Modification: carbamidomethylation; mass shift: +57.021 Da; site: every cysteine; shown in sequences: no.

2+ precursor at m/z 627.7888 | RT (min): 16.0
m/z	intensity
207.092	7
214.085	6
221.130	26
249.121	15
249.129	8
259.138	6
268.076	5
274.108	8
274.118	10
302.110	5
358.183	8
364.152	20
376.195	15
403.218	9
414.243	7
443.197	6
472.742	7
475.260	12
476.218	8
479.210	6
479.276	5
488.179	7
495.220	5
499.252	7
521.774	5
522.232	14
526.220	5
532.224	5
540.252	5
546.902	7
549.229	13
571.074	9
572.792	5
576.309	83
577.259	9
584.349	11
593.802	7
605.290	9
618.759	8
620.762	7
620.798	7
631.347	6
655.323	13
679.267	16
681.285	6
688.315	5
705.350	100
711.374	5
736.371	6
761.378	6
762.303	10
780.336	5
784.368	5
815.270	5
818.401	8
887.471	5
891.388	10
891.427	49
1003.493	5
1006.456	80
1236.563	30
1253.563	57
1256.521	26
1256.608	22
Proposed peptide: TFDWETVNSR (confidence 0.99)
Modified residues: none
Monoisotopic mass: 1253.5677 Da
Intensity explained: 52%
Cleavages seen: 7 of 9
Protein match: HAD-superfamily hydrolase, subfamily IA, variant 3 (Amuc_1509, B2UL57)
Annotation: 376.195 is y3, 475.260 is y4, 576.309 is y5, 705.350 is y6, 891.427 is y7, 1006.456 is y8, 577.259 is y9^2, 249.121 is b2, 364.152 is b3, 679.267 is b5, 358.183 is y3-18, 688.315 is y6-17, 495.220 is y8-17^2, 532.224 is b4-18, 762.303 is b6-18, 221.130 is a2, 274.118 is internal DW-28, 302.110 is internal DW

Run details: The analysed material came from Akkermansia muciniphila ATCC BAA-835. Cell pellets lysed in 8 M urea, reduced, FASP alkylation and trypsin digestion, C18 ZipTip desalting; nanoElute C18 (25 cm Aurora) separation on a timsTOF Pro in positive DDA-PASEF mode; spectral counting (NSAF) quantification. Sample details: strain: ATCC BAA-835; treatment: monoculture; medium: BHI base medium; material: cell pellet; time: 24 h. The protease here was trypsin. Tandem mass spectra were obtained on timsTOF Pro.